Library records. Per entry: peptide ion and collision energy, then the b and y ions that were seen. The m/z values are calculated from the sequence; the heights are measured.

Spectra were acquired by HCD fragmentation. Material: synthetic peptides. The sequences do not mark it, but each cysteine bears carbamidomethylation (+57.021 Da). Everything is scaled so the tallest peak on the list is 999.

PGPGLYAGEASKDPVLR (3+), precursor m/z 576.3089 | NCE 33
-----
484.32(999) [y_4]
155.08(698) [b_2]
815.43(495) [y_16++]
653.34(455) [y_12++]
786.92(429) [y_15++]
175.12(380) [y_1]
738.40(334) [y_14++]
599.35(226) [y_5]
571.81(218) [y_11++]
814.48(177) [y_7]
443.26(165) [y_8++]
422.24(160) [b_5]
536.29(153) [y_10++]
622.30(152) [b_13++]
1071.58(145) [y_10]
709.89(113) [y_13++]
885.52(108) [y_8]
288.20(95) [y_2]
656.34(95) [b_7]
1142.62(95) [y_11]
842.40(93) [b_9]
585.30(93) [b_6]
713.36(87) [b_8]
309.16(86) [b_4]
364.23(78) [y_6++]
1305.68(56) [y_12]
407.74(56) [y_7++]
727.45(55) [y_6]
252.13(53) [b_3]
242.67(38) [y_4++]
-----

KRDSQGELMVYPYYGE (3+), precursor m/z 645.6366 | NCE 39
-----
148.06(999) [y_1]
205.08(699) [y_2]
523.26(282) [b_9++]
572.79(216) [b_10++]
457.74(206) [b_8++]
1045.51(156) [b_9]
368.15(151) [y_3]
801.38(143) [b_7]
1144.58(125) [b_10]
401.20(108) [b_7++]
914.47(107) [b_8]
615.32(90) [b_5]
1307.64(84) [b_11]
654.32(61) [b_11++]
628.26(52) [y_5]
672.34(46) [b_6]
702.85(46) [b_12++]
784.38(39) [b_13++]
-----

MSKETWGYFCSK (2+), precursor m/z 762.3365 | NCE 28
-----
1048.46(999) [y_8]
761.33(951) [y_6]
1177.50(800) [y_9]
653.30(797) [y_10++]
947.41(732) [y_7]
696.82(490) [y_11++]
476.22(480) [b_4]
541.24(416) [y_4]
394.18(344) [y_3]
234.14(299) [y_2]
577.27(249) [b_5]
347.17(224) [b_3]
763.34(198) [b_6]
704.31(175) [y_5]
1392.63(115) [y_11]
1305.59(113) [y_10]
147.11(104) [y_1]
219.08(85) [b_2]
983.43(83) [b_8]
1130.50(75) [b_9]
1290.53(53) [b_10]
820.37(36) [b_7]
1377.56(26) [b_11]
474.21(17) [y_7++]
-----

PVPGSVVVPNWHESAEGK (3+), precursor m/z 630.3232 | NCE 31
-----
1154.52(999) [y_10]
577.76(966) [y_10++]
197.13(758) [b_2]
846.92(372) [y_16++]
627.30(320) [y_11++]
204.13(312) [y_2]
147.11(213) [y_1]
1253.59(210) [y_11]
757.35(209) [y_7]
620.29(182) [y_6]
491.25(166) [y_5]
676.83(160) [y_12++]
798.39(144) [y_15++]
769.88(126) [y_14++]
1352.66(101) [y_12]
943.43(90) [y_8]
472.22(83) [y_8++]
379.18(80) [y_7++]
726.37(78) [y_13++]
896.45(60) [y_17++]
537.30(57) [b_6]
404.21(57) [y_4]
636.37(50) [b_7]
333.18(49) [y_3]
529.24(42) [y_9++]
1057.47(41) [y_9]
-----

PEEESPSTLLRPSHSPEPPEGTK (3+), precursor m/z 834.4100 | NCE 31
-----
965.51(999) [y_18++]
628.33(873) [y_6]
227.10(799) [b_2]
1009.02(629) [y_19++]
1138.06(619) [y_21++]
1202.58(431) [y_22++]
356.15(392) [b_3]
1073.54(336) [y_20++]
485.19(308) [b_4]
572.22(280) [b_5]
854.43(185) [y_8]
305.18(149) [y_3]
941.46(142) [y_9]
937.45(138) [b_17++]
531.28(87) [y_5]
1647.80(80) [b_15]
824.40(71) [b_15++]
1262.60(64) [y_12]
873.46(64) [y_16++]
709.85(60) [y_13++]
766.40(60) [y_14++]
916.98(58) [y_17++]
147.11(49) [y_1]
-----

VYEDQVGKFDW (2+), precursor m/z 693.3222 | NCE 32
-----
652.31(999) [y_5]
263.14(897) [b_2]
205.10(540) [y_1]
751.38(350) [y_6]
320.12(340) [y_2]
1123.51(320) [y_9]
994.46(253) [y_8]
595.29(244) [y_4]
635.27(220) [b_5]
392.18(150) [b_3]
1181.55(131) [b_10]
467.19(122) [y_3]
507.21(119) [b_4]
1286.57(98) [y_10]
879.44(83) [y_7]
734.34(69) [b_6]
1066.52(57) [b_9]
791.36(40) [b_7]
643.79(17) [y_10++]
591.28(17) [b_10++]
562.26(11) [y_9++]
-----

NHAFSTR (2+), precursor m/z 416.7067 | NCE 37
-----
581.30(999) [y_5]
510.27(581) [y_4]
252.11(453) [b_2]
175.12(390) [y_1]
363.20(175) [y_3]
359.69(110) [y_6++]
323.15(78) [b_3]
276.17(60) [y_2]
718.36(13) [y_6]
-----

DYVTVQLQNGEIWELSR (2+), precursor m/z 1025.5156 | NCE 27
-----
1472.75(999) [y_12]
1231.61(682) [y_10]
1344.69(583) [y_11]
989.51(567) [y_8]
1103.55(535) [y_9]
279.10(415) [b_2]
690.36(379) [y_5]
378.17(316) [b_3]
479.21(294) [b_4]
262.15(275) [y_2]
375.24(248) [y_3]
504.28(207) [y_4]
803.44(141) [y_6]
706.34(120) [b_6]
578.28(99) [b_5]
175.12(93) [y_1]
-----

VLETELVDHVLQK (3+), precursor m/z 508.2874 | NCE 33
-----
655.85(999) [y_11++]
739.41(979) [y_6]
213.16(934) [b_2]
591.33(894) [y_10++]
838.48(887) [y_7]
712.39(588) [y_12++]
951.56(572) [y_8]
624.38(483) [y_5]
388.26(465) [y_3]
147.11(424) [y_1]
476.28(404) [y_8++]
1080.60(297) [y_9]
540.81(292) [y_9++]
275.17(277) [y_2]
487.32(223) [y_4]
1036.53(217) [b_9]
1181.65(216) [y_10]
419.74(129) [y_7++]
370.21(90) [y_6++]
312.70(72) [y_5++]
342.20(70) [b_3]
443.25(57) [b_4]
572.29(50) [b_5]
685.38(32) [b_6]
568.30(27) [b_10++]
1310.70(19) [y_11]
-----

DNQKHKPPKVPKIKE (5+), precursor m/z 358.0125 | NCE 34
-----
276.16(999) [y_2]
307.70(940) [y_5++]
614.39(799) [y_5]
518.33(579) [y_9++]
389.24(471) [y_3]
148.06(439) [y_1]
469.81(327) [y_8++]
517.33(294) [y_4]
230.08(205) [b_2]
345.89(164) [y_9+++]
358.14(164) [b_3]
376.20(128) [b_6++]
713.46(123) [y_6]
434.27(109) [y_11+++]
537.30(89) [b_9++]
357.23(87) [y_6++]
358.53(74) [b_9+++]
504.30(70) [b_13+++]
841.55(57) [y_7]
424.72(51) [b_7++]
938.60(48) [y_8]
476.97(47) [y_12+++]
421.28(38) [y_7++]
205.47(23) [y_5+++]
-----

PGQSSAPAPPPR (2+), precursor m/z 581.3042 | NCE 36
-----
634.37(999) [y_6]
466.28(379) [y_4]
879.47(375) [y_9]
283.14(290) [b_3]
792.44(258) [y_8]
1064.55(230) [y_11]
705.40(215) [y_7]
370.17(85) [b_4]
155.08(80) [b_2]
369.22(78) [y_3]
1007.53(62) [y_10]
537.31(55) [y_5]
272.17(37) [y_2]
317.69(28) [y_6++]
175.12(26) [y_1]
528.24(21) [b_6]
696.33(16) [b_8]
457.20(13) [b_5]
625.29(13) [b_7]
353.21(5) [y_7++]
-----

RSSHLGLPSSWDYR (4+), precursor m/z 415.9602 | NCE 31
-----
338.18(999) [y_2]
319.67(951) [b_6++]
376.21(553) [b_7++]
453.21(553) [y_3]
751.42(406) [b_7]
468.23(325) [b_4]
638.34(245) [b_6]
175.12(183) [y_1]
639.29(172) [y_4]
291.16(131) [b_5++]
726.32(103) [y_5]
234.62(100) [b_4++]
581.32(65) [b_5]
424.74(32) [b_8++]
331.17(16) [b_3]
813.35(12) [y_6]
-----